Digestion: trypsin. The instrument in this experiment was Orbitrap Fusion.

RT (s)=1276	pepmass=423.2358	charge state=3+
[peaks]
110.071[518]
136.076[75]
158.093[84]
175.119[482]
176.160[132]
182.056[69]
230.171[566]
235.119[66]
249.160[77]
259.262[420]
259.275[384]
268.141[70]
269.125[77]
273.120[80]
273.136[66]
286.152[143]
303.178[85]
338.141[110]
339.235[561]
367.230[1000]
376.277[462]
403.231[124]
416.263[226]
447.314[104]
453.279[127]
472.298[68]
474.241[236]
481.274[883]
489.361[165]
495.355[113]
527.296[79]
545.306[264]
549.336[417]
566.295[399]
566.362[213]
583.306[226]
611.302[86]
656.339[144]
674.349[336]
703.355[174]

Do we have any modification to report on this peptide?
Yes. What should be reported: a TMT 6/10/11-plex tag on the N-terminus.

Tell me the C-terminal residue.
Arginine, symbol R.

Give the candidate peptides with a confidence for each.
(tmt)-HNIEELQR (99%)

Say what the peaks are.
[(110.071, "imm H"), (158.093, "y1-NH3"), (175.119, "y1"), (230.171, "whole tag"), (286.152, "y2-NH3"), (303.178, "y2"), (339.235, "a1"), (367.230, "b1"), (416.263, "y3"), (453.279, "a2"), (481.274, "b2"), (527.296, "y4-H2O"), (545.306, "y4"), (566.362, "a3"), (656.339, "y5-H2O"), (674.349, "y5")]

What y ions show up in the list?
y1, y2, y3, y4 and y5.

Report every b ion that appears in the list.
b1 and b2.

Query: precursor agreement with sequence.
Taking 423.2367 as the calculated m/z, the error equals -2.2 ppm.